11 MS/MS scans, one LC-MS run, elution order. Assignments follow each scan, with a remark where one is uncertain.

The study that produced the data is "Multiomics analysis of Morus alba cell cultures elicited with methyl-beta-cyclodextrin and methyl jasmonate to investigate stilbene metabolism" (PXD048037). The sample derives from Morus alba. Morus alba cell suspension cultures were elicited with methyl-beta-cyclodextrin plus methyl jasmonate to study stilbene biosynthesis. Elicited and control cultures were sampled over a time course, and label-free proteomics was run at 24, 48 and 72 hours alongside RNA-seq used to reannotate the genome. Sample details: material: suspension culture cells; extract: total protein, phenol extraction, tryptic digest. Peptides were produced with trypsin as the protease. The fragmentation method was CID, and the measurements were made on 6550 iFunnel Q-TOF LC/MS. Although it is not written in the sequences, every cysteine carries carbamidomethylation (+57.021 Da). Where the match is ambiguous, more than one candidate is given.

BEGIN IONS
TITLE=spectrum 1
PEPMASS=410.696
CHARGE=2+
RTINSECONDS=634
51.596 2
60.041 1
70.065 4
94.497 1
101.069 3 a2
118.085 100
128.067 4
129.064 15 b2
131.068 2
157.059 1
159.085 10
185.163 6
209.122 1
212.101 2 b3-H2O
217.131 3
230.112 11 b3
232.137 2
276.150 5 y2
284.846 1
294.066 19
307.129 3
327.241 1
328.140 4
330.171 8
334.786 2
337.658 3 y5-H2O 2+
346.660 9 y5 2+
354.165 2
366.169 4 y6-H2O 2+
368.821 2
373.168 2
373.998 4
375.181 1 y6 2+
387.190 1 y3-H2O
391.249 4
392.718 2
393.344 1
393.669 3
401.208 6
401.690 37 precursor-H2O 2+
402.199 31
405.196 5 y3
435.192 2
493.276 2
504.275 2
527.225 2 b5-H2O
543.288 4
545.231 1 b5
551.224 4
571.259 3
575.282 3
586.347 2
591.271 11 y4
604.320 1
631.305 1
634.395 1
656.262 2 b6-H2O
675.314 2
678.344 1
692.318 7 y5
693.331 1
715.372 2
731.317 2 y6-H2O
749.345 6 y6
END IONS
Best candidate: AGTWEEK (confident)
Calculated mass: 819.3763 Da | From protein: Activator of Hsp90 ATPase AHSA1-like N-terminal domain-containing protein (L484_020747, W9QUG2)

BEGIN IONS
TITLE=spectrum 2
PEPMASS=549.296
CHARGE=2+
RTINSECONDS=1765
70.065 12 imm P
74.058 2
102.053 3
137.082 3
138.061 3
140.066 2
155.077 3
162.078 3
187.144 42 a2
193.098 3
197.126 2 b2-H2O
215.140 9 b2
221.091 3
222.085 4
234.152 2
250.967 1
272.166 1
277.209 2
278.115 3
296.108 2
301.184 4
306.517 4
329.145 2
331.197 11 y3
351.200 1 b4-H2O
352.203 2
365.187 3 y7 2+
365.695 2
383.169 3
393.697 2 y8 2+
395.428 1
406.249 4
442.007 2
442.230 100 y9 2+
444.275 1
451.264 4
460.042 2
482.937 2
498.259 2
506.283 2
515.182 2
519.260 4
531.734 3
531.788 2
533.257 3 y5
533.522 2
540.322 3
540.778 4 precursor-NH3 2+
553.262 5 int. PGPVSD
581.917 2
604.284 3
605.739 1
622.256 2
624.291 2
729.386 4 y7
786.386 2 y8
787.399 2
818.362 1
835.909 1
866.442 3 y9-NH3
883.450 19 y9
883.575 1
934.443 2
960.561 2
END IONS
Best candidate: TLPGPVSDPSK (probable)
Calculated mass: 1096.5764 Da | From protein: Glutamine synthetase (L484_004957, W9SA98)

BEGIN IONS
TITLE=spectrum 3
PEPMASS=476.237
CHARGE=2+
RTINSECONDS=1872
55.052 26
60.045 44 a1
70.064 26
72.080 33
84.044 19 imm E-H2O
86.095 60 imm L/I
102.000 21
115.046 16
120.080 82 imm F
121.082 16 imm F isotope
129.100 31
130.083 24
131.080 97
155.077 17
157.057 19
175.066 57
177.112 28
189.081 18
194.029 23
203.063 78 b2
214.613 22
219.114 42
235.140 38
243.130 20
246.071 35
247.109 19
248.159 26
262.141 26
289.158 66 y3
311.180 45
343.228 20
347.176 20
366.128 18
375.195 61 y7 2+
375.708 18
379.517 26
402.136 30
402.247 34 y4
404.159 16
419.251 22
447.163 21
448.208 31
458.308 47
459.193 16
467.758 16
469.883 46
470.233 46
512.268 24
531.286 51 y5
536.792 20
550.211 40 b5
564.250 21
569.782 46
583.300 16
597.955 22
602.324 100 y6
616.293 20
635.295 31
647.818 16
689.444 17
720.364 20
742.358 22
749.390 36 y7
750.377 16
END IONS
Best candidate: SDFAEIGGR (probable)
Calculated mass: 950.4458 Da | From protein: BSD domain-containing protein (L484_013005, W9S629)

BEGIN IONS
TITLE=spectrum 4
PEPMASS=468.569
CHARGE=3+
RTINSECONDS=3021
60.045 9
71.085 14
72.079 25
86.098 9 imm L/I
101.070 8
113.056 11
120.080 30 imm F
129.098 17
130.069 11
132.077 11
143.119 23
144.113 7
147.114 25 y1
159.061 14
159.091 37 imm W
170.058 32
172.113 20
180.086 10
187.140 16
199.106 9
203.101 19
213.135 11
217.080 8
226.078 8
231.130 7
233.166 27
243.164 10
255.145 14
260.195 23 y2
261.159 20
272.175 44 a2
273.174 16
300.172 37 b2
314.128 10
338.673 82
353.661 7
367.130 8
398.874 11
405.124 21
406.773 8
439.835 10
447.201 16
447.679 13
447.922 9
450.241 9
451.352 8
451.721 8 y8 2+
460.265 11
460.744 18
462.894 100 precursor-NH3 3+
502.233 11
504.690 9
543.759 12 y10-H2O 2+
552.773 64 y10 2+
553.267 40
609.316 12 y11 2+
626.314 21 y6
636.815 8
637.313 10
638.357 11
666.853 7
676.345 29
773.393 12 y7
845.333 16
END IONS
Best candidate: WITTEFGGHDIK (confident)
Calculated mass: 1402.6881 Da | From protein: Lysosomal Pro-X carboxypeptidase (L484_007769, W9R9T8)

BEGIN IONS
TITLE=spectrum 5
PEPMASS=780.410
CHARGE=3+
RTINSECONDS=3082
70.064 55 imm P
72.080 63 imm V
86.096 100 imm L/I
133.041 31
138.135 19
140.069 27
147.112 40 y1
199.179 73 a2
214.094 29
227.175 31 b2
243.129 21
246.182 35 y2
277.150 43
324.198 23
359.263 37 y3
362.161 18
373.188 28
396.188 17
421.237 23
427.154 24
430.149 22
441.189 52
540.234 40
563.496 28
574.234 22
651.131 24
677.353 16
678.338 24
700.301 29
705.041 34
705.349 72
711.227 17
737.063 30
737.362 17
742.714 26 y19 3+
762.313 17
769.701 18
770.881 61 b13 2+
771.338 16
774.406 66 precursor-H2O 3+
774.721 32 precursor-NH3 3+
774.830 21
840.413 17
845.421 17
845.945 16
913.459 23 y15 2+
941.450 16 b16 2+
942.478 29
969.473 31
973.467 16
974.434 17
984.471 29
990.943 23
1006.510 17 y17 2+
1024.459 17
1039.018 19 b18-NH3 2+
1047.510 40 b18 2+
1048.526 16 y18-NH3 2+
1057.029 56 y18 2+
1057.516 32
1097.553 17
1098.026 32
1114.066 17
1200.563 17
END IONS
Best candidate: ILTEGEKWENPKDPDEVLVK (probable)
Calculated mass: 2338.2056 Da | From protein: peptidylprolyl isomerase (L484_015821, W9RDP0)

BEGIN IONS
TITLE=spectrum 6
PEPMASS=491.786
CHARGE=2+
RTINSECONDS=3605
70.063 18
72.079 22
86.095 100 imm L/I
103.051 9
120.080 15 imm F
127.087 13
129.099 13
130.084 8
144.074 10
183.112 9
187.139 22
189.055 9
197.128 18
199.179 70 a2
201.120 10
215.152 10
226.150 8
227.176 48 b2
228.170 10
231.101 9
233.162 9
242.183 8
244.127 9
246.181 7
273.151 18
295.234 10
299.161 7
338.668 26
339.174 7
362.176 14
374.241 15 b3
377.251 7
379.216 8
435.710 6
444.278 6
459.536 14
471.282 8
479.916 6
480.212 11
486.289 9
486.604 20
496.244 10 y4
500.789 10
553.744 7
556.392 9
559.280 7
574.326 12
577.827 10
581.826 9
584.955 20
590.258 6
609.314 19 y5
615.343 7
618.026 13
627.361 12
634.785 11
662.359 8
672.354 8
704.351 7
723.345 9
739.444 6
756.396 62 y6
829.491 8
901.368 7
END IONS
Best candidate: LIFLYEGK (probable)
Calculated mass: 981.5535 Da | From protein: Protein TRIGALACTOSYLDIACYLGLYCEROL 3 (L484_015115, W9S6W4)

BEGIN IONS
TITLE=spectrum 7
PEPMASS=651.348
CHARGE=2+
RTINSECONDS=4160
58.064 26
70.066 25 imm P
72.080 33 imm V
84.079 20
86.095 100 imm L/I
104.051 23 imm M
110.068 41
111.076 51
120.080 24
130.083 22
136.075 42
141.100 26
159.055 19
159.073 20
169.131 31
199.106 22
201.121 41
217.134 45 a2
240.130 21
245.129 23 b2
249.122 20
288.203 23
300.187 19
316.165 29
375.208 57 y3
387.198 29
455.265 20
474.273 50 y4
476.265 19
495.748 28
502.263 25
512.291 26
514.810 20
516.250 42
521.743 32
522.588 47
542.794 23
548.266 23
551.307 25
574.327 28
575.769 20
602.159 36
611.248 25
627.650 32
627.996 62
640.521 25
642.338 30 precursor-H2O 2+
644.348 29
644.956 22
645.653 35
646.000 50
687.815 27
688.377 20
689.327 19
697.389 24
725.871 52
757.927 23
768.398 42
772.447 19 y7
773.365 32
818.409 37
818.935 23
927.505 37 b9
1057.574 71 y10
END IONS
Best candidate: LMGDLGQIVPMK (probable)
Calculated mass: 1300.6883 Da | From protein: NAD-dependent epimerase/dehydratase domain-containing protein (L484_015891, W9QPC5)

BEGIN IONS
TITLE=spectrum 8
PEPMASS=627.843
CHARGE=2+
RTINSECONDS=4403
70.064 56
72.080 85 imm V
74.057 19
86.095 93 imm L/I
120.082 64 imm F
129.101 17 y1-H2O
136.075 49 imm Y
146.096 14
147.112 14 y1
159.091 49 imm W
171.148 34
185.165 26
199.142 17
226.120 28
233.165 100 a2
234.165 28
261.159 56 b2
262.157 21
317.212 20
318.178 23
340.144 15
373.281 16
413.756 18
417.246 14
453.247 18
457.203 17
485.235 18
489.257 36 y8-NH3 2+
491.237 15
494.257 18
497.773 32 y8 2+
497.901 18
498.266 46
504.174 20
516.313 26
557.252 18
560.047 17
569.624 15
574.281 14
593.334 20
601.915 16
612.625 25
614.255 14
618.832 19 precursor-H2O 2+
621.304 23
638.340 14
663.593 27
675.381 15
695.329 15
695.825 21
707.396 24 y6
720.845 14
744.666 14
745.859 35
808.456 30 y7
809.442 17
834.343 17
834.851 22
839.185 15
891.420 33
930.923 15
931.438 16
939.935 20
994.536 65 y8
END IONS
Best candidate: FLWTYQVGLK (probable)
Calculated mass: 1253.6808 Da | From protein: Beta-galactosidase (L484_008787, W9SXA5)

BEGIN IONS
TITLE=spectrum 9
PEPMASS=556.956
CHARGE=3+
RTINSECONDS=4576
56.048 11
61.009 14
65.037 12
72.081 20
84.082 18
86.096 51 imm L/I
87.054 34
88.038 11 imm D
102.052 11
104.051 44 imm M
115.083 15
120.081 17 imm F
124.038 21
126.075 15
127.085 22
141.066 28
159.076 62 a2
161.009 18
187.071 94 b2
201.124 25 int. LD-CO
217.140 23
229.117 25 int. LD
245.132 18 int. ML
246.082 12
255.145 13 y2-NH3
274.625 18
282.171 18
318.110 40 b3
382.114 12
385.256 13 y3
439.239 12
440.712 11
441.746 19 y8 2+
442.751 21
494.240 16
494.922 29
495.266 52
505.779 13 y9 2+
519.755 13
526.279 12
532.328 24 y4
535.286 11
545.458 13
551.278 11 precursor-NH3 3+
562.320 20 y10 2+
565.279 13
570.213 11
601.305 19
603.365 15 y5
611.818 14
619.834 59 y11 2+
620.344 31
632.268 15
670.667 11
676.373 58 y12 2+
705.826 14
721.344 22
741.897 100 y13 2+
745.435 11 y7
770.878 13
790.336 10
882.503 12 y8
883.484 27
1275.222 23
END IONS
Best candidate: GEMLDLQHAAAFLPR (confident)
Calculated mass: 1667.8454 Da | From protein: L-lactate dehydrogenase (L484_019051, W9R4S2)

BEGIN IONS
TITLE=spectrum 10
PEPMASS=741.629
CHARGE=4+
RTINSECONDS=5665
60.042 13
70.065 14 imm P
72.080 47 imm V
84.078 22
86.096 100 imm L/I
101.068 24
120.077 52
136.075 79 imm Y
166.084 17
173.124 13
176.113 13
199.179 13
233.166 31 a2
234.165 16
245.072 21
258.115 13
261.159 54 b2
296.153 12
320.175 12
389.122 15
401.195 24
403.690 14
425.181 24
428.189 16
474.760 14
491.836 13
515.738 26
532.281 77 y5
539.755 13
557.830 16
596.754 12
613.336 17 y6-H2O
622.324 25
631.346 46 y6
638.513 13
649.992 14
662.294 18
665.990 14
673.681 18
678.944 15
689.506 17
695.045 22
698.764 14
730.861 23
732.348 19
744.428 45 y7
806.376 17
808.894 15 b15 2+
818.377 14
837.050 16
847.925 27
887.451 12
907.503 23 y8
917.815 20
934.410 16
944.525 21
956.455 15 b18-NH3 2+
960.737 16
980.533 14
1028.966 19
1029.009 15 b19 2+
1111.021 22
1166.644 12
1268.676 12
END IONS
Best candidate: FLAGDEFSLADLSHLPNTQYLVTAANR (possible)

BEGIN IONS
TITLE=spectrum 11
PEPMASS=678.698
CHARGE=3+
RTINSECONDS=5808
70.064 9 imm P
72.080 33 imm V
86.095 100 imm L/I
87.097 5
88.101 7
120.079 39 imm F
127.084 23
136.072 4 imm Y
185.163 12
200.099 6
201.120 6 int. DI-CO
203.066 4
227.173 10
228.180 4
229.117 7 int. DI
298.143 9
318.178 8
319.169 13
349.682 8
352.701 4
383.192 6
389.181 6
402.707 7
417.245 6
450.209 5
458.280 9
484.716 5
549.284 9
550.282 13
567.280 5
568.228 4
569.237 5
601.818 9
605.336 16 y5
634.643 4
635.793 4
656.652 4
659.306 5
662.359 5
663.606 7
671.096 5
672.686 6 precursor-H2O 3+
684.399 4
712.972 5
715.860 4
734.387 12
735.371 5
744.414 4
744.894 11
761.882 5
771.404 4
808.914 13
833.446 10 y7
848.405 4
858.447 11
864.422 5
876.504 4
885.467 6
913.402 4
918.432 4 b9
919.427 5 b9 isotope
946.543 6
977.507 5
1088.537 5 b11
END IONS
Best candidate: LPVAGYAMDIGLVEFSPVR (probable)
Calculated mass: 2033.0656 Da | From protein: Uncharacterized protein (L484_008392, W9SGS5)